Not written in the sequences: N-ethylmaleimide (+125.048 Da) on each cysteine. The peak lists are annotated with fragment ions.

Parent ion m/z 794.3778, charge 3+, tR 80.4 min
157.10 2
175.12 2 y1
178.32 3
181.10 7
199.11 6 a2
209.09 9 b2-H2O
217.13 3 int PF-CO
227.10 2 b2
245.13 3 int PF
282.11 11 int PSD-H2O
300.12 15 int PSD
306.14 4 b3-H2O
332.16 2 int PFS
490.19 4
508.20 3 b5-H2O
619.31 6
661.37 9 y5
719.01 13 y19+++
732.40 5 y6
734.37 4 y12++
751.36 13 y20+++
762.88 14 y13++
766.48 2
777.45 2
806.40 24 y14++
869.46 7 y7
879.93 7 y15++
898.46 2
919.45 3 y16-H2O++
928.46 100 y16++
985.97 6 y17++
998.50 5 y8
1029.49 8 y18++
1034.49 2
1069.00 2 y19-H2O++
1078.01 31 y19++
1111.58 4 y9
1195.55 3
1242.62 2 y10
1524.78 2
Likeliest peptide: EPPSDPFSGPQMLEHAPLFER
Estimated probability: 0.99
Alternatives: none found
Mods: none | Precursor error: -1.8 ppm | Matched intensity: 90% | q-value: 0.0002 | Source protein: Uncharacterized protein (FGENESH: predicted gene_12.288, A0A0K3CNK1) | Protein positions: 72-92 | Residues the ladder does not order: P10-Q11, P17-E20

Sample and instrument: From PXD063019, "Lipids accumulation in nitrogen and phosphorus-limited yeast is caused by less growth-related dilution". The study's record names Yarrowia lipolytica and Rhodotorula toruloides. Sample conditions: strain: IFO0880; material: cells; method: label-free data-dependent acquisition, Orbitrap Fusion Lumos. The enzyme used for digestion was trypsin. Acquired with HCD fragmentation.